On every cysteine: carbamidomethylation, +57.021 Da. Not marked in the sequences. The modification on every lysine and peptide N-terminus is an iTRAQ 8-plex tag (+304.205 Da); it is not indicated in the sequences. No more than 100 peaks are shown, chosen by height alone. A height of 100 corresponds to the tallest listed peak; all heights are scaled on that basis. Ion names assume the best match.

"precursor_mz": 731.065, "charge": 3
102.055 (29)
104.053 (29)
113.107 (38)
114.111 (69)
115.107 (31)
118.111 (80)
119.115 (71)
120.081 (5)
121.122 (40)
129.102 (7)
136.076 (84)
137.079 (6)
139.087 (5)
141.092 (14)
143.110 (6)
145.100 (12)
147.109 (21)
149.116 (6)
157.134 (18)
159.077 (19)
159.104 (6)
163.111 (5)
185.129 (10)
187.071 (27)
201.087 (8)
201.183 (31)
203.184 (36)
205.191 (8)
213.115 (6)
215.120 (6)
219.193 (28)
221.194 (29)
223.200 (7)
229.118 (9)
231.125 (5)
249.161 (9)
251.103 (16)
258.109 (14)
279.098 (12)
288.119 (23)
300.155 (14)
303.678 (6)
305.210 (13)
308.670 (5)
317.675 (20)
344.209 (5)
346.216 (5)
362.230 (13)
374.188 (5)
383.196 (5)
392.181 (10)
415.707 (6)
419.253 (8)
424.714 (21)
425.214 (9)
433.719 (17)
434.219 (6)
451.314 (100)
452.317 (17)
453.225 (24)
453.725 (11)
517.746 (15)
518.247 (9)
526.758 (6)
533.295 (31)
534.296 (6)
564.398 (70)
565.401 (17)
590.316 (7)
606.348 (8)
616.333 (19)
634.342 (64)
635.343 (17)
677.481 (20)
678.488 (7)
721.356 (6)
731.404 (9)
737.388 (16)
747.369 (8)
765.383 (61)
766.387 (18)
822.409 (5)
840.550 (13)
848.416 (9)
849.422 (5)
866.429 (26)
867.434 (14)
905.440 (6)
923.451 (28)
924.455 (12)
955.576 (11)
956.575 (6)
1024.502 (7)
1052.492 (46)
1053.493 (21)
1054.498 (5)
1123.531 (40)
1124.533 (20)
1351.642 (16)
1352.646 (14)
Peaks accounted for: 102.055 = E immonium, 104.053 = M immonium, 113.107 = reporter ion, 114.111 = reporter ion, 115.107 = reporter ion, 118.111 = reporter ion, 119.115 = reporter ion, 121.122 = reporter ion, 136.076 = Y immonium, 137.079 = Y immonium+i, 157.134 = internal AI-CO, 159.077 = internal TG, 185.129 = internal AI, 187.071 = internal GE, 201.087 = internal EA, 229.118 = internal ID, 251.103 = internal DY-CO, 258.109 = internal GEA, 279.098 = internal DY, 288.119 = internal TGE, 300.155 = internal AID, 305.210 = intact tag, 362.230 = b1, 392.181 = internal IDY, 419.253 = b2, 451.314 = y1, 452.317 = y1+i, 533.295 = b3, 534.296 = b3+i, 564.398 = y2, 565.401 = y2+i, 606.348 = a4, 616.333 = b4-H2O, 634.342 = b4, 635.343 = b4+i, 677.481 = y3, 678.488 = y3+i, 737.388 = a5, 747.369 = b5-H2O, 765.383 = b5, 766.387 = b5+i, 840.550 = y4, 848.416 = b6-H2O, 849.422 = b6-H2O+i, 866.429 = b6, 867.434 = b6+i, 905.440 = b7-H2O, 923.451 = b7, 924.455 = b7+i, 955.576 = y5, 956.575 = y5+i, 1024.502 = a8, 1052.492 = b8, 1053.493 = b8+i, 1054.498 = b8+2i, 1123.531 = b9, 1124.533 = b9+i, 1351.642 = b11, 1352.646 = b11+i
Shortlist:
  GGNTMTGEAIDYLIK - 99%
Chemical formula: C82[13C]14H159N23[15N]2O30S | Theoretical neutral mass: 2190.1816 Da | Source protein: Collagen type XII alpha 1 chain (COL12A1, A0A452F8J7) | Residues: 211-225 | Taxon: Capra hircus | Neutral mass: 2190.173 Da | Order taken from the database: none

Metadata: This sample is of Capra hircus origin. Sample details: strain: Anhui white goat; material: ovary; itraq mix: prepubertal and pubertal ovaries. Enzyme: trypsin. Which instrument? Q Exactive HF.